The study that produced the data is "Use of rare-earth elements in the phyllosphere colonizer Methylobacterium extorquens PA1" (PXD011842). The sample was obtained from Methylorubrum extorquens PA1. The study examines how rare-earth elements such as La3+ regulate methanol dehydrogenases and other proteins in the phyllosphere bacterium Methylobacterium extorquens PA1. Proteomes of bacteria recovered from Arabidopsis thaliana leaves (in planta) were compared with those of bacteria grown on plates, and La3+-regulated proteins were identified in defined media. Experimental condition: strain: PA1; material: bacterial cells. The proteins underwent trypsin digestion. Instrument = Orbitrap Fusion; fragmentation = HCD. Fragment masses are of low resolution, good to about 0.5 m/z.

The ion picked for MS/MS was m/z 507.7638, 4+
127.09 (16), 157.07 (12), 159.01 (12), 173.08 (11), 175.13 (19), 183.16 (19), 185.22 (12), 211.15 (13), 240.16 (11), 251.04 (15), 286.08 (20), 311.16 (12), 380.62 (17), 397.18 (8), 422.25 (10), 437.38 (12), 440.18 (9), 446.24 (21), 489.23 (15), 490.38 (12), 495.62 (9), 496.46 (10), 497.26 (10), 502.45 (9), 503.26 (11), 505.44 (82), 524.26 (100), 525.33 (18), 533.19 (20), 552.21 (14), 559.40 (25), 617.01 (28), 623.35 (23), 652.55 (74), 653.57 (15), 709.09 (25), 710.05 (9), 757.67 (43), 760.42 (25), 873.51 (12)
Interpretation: GDLAGTPLADLMLHVPHDR, 99%
Elemental formula: C88H142N26O27S; Intensity explained: 63%; Precursor neutral mass: 2027.026 Da; Order not fixed by the main ion series: G1-D2, A4-T6, L11-M12, P16-D18
Annotation:
175.13	y1
524.26	y4
623.35	y5
760.42	y6
873.51	y7
437.38	y7(2+)
559.40	y9(2+)
617.01	y10(2+)
652.55	y11(2+)
709.09	y12(2+)
757.67	y13(2+)
505.44	y13(3+)
173.08	b2
286.08	b3
497.26	b6-H2O
525.33	y4 isotope